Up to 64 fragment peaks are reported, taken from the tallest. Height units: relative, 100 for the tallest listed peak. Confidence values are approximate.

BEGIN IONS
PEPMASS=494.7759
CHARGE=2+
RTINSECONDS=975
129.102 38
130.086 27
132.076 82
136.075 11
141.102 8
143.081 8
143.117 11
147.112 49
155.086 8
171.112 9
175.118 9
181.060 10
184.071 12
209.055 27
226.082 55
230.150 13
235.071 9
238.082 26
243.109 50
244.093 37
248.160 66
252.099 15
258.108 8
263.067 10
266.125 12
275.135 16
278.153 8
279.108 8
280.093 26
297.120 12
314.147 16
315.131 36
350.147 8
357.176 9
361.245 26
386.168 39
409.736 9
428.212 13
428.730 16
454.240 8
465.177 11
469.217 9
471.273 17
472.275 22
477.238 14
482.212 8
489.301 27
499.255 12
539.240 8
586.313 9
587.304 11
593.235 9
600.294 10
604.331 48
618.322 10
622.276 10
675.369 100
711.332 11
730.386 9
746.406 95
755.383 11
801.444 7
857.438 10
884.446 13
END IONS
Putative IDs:
  QEVATATLR (prob. 0.60)
  KLHKM[+15.9949]GMK (prob. 0.05)
Measured neutral mass: 987.537 Da
Peak assignments (top candidate): y1 (175.118) | b2 (258.108) | b3 (357.176) | b4 (428.212) | b6 (600.294)
Probable second peptide in the scan: NQAADQITK (2+), giving y1 (147.112) | b2 (243.109) | y2 (248.160) | b3 (314.147) | y3 (361.245) | y4 (489.301) | y5 (604.331) | y6 (675.369) | y7 (746.406)

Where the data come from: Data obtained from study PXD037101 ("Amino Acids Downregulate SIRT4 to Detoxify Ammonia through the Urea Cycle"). The sample was taken from Mus musculus. The sample: material: liver; extract: carbamyl-lysine peptide immunoenrichment. Protease for the digest: trypsin. Instrument: Orbitrap Fusion Lumos, HCD.